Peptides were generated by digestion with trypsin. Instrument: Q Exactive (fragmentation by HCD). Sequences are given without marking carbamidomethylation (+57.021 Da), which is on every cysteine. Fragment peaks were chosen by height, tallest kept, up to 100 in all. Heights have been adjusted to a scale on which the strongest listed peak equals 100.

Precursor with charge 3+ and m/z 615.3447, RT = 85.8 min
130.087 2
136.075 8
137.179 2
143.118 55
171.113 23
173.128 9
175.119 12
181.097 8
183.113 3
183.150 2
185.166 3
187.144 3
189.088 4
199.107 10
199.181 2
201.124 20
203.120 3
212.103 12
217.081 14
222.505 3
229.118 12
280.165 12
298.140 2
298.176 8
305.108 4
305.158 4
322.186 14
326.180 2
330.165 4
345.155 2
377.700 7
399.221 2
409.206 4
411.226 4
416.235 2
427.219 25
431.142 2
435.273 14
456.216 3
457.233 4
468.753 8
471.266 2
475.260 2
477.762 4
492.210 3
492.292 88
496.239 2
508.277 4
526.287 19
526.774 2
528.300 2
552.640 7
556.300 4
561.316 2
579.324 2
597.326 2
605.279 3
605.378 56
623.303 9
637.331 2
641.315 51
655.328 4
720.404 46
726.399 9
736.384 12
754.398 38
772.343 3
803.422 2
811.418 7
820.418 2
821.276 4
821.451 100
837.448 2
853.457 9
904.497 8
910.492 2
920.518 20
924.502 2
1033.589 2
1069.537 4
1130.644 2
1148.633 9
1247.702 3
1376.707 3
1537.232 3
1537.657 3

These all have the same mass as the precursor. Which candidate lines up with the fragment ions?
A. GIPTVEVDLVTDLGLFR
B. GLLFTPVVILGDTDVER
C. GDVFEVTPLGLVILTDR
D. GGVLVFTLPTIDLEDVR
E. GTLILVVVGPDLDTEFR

Best fit: A
Per candidate, the matched b and y ions number 16 for A, 3 for B, 1 for C, 1 for D and 2 for E.

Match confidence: confident
Explained peaks: a2 = 143.118 | b2 = 171.113 | int(TV-CO) = 173.128 | y1 = 175.119 | int(PT-H2O) = 181.097 | int(TV-H2O) = 183.113 | int(TD-CO) = 189.088 | int(PT) = 199.107 | int(TV) = 201.124 | int(TD) = 217.081 | int(VE) = 229.118 | int(PTV-H2O) = 280.165 | int(PTV) = 298.176 | y2-NH3 = 305.158 | y2 = 322.186 | int(TVE) = 330.165 | int(DLGL) = 399.221 | y7++ = 411.226 | int(PTVE) = 427.219 | y3 = 435.273 | y4-NH3 = 475.260 | y4 = 492.292 | y14+++ = 526.287 | b6 = 597.326 | y5 = 605.378 | int(PTVEVD) = 641.315 | y6 = 720.404 | b8 = 811.418 | y7 = 821.451 | y15++ = 837.448 | y8 = 920.518 | b9 = 924.502 | y10 = 1148.633 | y11 = 1247.702